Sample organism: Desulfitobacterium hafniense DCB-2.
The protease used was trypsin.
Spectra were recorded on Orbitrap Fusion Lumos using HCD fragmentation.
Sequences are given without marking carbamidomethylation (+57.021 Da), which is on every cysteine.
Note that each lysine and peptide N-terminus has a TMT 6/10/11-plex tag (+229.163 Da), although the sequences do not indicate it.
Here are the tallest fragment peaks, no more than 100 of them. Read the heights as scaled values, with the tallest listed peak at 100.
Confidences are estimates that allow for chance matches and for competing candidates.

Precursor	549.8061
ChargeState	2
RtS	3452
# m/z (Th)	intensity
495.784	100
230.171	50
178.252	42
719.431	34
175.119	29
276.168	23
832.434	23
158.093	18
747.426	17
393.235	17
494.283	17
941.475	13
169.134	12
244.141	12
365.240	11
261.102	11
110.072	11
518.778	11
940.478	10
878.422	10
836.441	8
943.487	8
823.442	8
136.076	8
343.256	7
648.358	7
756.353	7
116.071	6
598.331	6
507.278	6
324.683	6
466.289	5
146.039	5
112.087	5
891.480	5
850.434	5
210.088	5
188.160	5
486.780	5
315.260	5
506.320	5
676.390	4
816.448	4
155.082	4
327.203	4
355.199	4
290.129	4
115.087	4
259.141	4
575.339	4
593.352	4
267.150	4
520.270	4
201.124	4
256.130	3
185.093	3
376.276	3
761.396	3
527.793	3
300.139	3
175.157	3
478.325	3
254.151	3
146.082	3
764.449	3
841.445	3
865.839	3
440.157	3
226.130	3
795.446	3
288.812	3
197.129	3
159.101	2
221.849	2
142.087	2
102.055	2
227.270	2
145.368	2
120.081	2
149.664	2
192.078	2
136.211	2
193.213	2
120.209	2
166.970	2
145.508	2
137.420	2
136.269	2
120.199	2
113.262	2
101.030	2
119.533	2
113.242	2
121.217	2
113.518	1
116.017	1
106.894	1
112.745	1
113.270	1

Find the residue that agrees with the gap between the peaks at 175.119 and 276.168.
The difference is 101.049, which corresponds to threonine (T), residue mass 101.048.

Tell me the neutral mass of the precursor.
Neutral mass: 1097.598 Da; formula: (m/z − 1.00728) × 2.

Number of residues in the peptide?
Number of residues: 7.

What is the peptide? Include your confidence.
IYSTETR [95%]

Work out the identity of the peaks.
y1 at 175.119, y2 at 276.168, y6 at 756.353, b1 at 343.256, b2 at 506.320, b3 at 593.352, b5 at 823.442, y1-NH3 at 158.093, y2-NH3 at 259.141, b3-H2O at 575.339, b4-H2O at 676.390, a1 at 315.260, a2 at 478.325, a5 at 795.446, imm(E) at 102.055, imm(R-NH3) at 112.087, imm(Y) at 136.076, intact tag at 230.171

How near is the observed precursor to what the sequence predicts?
Taking 549.8033 as the calculated m/z, the error equals +5.2 ppm.

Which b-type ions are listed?
b1, b2, b3 and b5.

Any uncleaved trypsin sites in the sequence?
No missed cleavages.